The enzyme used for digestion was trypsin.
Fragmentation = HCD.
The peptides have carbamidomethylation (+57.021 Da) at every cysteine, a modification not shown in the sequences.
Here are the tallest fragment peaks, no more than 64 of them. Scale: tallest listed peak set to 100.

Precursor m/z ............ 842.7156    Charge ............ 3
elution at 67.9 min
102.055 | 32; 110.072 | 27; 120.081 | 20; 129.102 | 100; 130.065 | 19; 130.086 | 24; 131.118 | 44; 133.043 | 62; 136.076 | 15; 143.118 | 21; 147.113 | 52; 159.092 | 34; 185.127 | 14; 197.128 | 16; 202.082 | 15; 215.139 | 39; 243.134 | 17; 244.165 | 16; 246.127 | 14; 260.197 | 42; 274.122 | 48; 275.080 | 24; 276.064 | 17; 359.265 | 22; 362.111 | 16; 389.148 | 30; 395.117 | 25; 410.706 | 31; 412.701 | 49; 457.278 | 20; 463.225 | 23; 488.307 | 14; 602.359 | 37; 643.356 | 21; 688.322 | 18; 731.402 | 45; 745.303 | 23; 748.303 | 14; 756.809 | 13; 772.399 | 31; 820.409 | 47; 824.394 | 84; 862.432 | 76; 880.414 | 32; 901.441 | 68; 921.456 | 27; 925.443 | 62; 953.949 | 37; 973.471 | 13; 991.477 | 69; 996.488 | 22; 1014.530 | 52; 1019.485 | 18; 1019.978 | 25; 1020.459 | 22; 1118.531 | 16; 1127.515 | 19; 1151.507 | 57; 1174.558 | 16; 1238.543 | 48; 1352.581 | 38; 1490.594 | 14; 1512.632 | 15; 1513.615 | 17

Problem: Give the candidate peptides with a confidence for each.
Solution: GLKGTWEELCNSCEMENEVLK, 99%

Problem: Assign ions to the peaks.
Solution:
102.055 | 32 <Imm-E>; 110.072 | 27 <n/a>; 120.081 | 20 <n/a>; 129.102 | 100 <y1-18>; 130.065 | 19 <n/a>; 130.086 | 24 <y1-17>; 131.118 | 44 <n/a>; 133.043 | 62 <Imm-C(cam)>; 136.076 | 15 <n/a>; 143.118 | 21 <a2>; 147.113 | 52 <y1>; 159.092 | 34 <Imm-W>; 185.127 | 14 <n/a>; 197.128 | 16 <n/a>; 202.082 | 15 <internal-NS>; 215.139 | 39 <internal-EL-28>; 243.134 | 17 <internal-EL>; 244.165 | 16 <n/a>; 246.127 | 14 <internal-LC-28>; 260.197 | 42 <y2>; 274.122 | 48 <internal-LC>; 275.080 | 24 <internal-CN>; 276.064 | 17 <n/a>; 359.265 | 22 <y3>; 362.111 | 16 <internal-CNS>; 389.148 | 30 <n/a>; 395.117 | 25 <n/a>; 410.706 | 31 <n/a>; 412.701 | 49 <n/a>; 457.278 | 20 <b5>; 463.225 | 23 <n/a>; 488.307 | 14 <y4>; 602.359 | 37 <n/a>; 643.356 | 21 <b6>; 688.322 | 18 <b12^2>; 731.402 | 45 <y6>; 745.303 | 23 <n/a>; 748.303 | 14 <y12-17^2>; 756.809 | 13 <y12^2>; 772.399 | 31 <b7>; 820.409 | 47 <n/a>; 824.394 | 84 <n/a>; 862.432 | 76 <y7>; 880.414 | 32 <n/a>; 901.441 | 68 <b8>; 921.456 | 27 <n/a>; 925.443 | 62 <n/a>; 953.949 | 37 <n/a>; 973.471 | 13 <y8-18>; 991.477 | 69 <y8>; 996.488 | 22 <n/a>; 1014.530 | 52 <b9>; 1019.485 | 18 <n/a>; 1019.978 | 25 <n/a>; 1020.459 | 22 <n/a>; 1118.531 | 16 <n/a>; 1127.515 | 19 <n/a>; 1151.507 | 57 <y9>; 1174.558 | 16 <b10>; 1238.543 | 48 <y10>; 1352.581 | 38 <y11>; 1490.594 | 14 <n/a>; 1512.632 | 15 <n/a>; 1513.615 | 17 <n/a>

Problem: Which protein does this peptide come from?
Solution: Fatty acid CoA ligase Acsl3 (ACSL3, O95573), residues 640 to 660.

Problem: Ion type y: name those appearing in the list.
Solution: y1, y2, y3, y4, y6, y7, y8, y9, y10, y11 and y12.

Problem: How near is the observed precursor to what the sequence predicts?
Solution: Using the theoretical m/z of 842.7152, one obtains an error of +0.5 ppm.

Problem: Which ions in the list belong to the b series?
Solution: b5, b6, b7, b8, b9, b10 and b12.